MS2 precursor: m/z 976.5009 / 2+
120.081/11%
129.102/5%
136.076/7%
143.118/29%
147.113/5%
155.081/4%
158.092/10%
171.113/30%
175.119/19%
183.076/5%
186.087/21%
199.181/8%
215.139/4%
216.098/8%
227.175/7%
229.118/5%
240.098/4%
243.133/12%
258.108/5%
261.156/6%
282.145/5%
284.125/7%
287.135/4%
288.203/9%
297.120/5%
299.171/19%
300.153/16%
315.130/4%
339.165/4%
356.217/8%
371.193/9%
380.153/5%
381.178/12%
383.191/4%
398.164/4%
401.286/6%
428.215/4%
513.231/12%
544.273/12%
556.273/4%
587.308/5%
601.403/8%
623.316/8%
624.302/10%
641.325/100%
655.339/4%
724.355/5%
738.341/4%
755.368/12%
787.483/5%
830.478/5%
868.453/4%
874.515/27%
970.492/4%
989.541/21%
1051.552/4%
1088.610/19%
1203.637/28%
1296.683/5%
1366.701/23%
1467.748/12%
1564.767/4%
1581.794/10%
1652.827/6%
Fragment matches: y1 = 175.119 | y2 = 288.203 | y3 = 401.286 | y5 = 601.403 | y6 = 787.483 | y7 = 874.515 | y8 = 989.541 | y9 = 1088.610 | y10 = 1203.637 | y11 = 1366.701 | y12 = 1467.748 | y13 = 1581.794 | y14 = 1652.827 | b2 = 171.113 | b3 = 300.153 | b4 = 371.193 | y1-NH3 = 158.092 | y13-NH3 = 1564.767 | b3-H2O = 282.145 | a2 = 143.118 | int. AN = 186.087 | int. LL-CO = 199.181 | int. NT = 216.098 | int. LL = 227.175 | int. VE = 229.118 | int. ANT = 287.135 | int. EAN-H2O = 297.120 | int. EAN = 315.130 | immonium Y = 136.076
Likeliest peptide: AVEANTYDVDSWSLLIR (confidence 90%)
Modified residues: none | Chemical formula: C87H134N22O29 | Calculated mass: 1950.9687 Da | Error: +9.5 ppm | Matched intensity: 53% | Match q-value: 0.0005 | Observed mass: 1950.987 Da

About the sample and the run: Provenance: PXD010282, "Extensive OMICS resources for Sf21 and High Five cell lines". The study covers Spodoptera frugiperda and Trichoplusia ni. The sample: strain: Sf21; material: cells; extract: tryptic peptides, high pH reversed-phase prefractionated; method: MaxQuant Andromeda peak list, HCD FTMS. The protein sample was treated with trypsin for digestion. Fragments with a clear isotope pattern were recalculated as singly charged ions.